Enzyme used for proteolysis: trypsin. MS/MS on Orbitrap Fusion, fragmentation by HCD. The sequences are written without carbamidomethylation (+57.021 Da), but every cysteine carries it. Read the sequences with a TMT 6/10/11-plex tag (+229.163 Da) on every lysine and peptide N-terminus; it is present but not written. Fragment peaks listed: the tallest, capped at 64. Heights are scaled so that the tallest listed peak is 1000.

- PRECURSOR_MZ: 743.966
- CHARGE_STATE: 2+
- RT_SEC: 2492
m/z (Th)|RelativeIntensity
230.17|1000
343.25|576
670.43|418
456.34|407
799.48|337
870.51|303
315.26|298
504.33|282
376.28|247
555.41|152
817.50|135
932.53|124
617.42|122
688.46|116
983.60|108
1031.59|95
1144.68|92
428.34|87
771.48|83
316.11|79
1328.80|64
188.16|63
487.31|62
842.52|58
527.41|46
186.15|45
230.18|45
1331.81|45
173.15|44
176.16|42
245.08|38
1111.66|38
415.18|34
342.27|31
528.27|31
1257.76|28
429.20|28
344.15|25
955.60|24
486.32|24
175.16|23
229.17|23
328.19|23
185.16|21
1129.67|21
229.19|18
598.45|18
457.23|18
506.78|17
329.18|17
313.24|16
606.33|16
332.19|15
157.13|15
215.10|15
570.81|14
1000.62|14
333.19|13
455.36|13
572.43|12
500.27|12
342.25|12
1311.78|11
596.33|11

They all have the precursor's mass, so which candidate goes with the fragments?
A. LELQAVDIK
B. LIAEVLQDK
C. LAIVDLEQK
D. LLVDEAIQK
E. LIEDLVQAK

LLVDEAIQK (D). Match counts for b and y ions: 4 for A, 6 for B, 6 for C, 16 for D and 6 for E.

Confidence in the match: 0.99
Assignments:
* 230.17 = intact tag
* 343.25 = b1
* 670.43 = b4
* 456.34 = b2
* 799.48 = b5
* 870.51 = b6
* 315.26 = a1
* 504.33 = y2
* 376.28 = y1
* 555.41 = b3
* 817.50 = y5
* 932.53 = y6
* 617.42 = y3
* 688.46 = y4
* 983.60 = b7
* 1031.59 = y7
* 1144.68 = y8
* 428.34 = a2
* 771.48 = a5
* 316.11 = DEA internal
* 487.31 = y2-17
* 842.52 = a6
* 527.41 = a3
* 245.08 = DE internal
* 1111.66 = b8
* 415.18 = VDEA internal
* 429.20 = DEAI internal
* 344.15 = VDE internal
* 955.60 = a7
* 486.32 = y2-18
* 328.19 = LVD internal
* 457.23 = LVDE internal
* 215.10 = VD internal